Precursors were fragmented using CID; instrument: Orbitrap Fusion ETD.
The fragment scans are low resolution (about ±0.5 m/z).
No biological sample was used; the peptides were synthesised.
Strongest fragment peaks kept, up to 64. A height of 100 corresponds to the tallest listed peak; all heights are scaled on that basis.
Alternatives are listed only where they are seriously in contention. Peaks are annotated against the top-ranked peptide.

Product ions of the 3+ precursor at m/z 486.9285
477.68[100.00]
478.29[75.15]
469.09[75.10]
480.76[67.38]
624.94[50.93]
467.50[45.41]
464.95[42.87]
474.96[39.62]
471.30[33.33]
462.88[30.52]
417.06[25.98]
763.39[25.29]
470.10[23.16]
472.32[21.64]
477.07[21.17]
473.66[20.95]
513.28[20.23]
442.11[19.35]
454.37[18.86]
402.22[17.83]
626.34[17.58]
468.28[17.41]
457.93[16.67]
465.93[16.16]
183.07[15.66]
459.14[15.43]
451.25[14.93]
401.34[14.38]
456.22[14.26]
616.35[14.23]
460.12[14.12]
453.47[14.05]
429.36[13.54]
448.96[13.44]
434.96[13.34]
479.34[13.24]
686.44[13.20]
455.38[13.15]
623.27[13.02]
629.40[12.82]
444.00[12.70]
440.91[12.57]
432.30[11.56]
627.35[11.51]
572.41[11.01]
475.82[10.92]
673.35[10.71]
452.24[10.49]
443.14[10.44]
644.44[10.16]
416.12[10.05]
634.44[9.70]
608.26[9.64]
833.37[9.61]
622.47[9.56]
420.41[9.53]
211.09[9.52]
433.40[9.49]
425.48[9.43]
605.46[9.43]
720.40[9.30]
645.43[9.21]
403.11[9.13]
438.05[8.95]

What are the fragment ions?
442.11 [y4], 513.28 [y5 +A], 626.34 [y6 +L], 434.96 [y8++ +EL], 624.94 [y11++ +HQD], 211.09 [b2 +PI], 720.40 [b6], 833.37 [b7 +L], 473.66 [b8++ +L], 464.95 [b8-H2O++], 183.07 [a2], 417.06 [y11+++ or b7++]

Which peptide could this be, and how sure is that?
{"PIHQDELLAHTGK": "almost certain, 99%"}

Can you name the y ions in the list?
y4, y5, y6, y8 and y11.

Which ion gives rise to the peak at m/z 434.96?
The signal at m/z 434.96 corresponds to y8++, namely the last 8 residues (ELLAHTGK), charge 2+.